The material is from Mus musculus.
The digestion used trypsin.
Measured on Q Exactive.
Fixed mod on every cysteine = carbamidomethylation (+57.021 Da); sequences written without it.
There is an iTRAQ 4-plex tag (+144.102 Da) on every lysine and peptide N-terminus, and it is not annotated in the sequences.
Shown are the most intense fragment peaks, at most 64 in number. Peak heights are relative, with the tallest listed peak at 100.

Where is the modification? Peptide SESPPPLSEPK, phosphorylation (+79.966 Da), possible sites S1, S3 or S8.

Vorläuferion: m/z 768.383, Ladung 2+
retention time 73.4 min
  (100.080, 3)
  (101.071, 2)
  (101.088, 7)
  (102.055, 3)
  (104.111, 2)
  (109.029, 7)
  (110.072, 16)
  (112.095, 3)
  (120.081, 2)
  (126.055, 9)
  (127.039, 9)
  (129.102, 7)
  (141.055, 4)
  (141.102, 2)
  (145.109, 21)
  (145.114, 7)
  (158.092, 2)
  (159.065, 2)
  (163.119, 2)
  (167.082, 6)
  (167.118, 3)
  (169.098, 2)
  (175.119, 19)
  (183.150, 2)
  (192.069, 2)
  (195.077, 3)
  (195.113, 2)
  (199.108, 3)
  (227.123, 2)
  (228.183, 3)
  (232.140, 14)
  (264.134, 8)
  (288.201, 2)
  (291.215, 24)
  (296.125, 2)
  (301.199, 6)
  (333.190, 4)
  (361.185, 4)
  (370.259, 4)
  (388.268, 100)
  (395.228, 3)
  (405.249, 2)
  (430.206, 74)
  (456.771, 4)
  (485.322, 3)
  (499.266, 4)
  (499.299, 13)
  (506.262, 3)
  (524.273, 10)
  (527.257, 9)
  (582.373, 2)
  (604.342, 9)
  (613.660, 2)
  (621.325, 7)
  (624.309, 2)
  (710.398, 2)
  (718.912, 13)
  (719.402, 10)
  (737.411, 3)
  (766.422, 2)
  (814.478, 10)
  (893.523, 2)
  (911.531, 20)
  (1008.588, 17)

Answer: S3 (SES[+79.9663]PPPLSEPK). The evidence from b1 at 232.140 and b2 at 361.185 fits S3 and not S1. Modification at S3 explains y6 at 814.478, y7 at 911.531 and y8 at 1008.588; modification at S8 does not.

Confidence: very high, 99%
Ion assignments:
102.055 immonium E
145.109 cleaved tag
167.118 PP-CO internal
195.113 PP internal
232.140 b1
291.215 y1
333.190 a2
361.185 b2
370.259 y2-H2O
388.268 y2
395.228 PPLS internal
405.249 PPPL internal
430.206 b3-H3PO4
499.299 y3-H2O
524.273 PPLSE internal
527.257 b4-H3PO4
604.342 y4
621.325 PPPLSE internal
624.309 b5-H3PO4
719.402 prec-H3PO4++
814.478 y6
893.523 y7-H2O
911.531 y7
1008.588 y8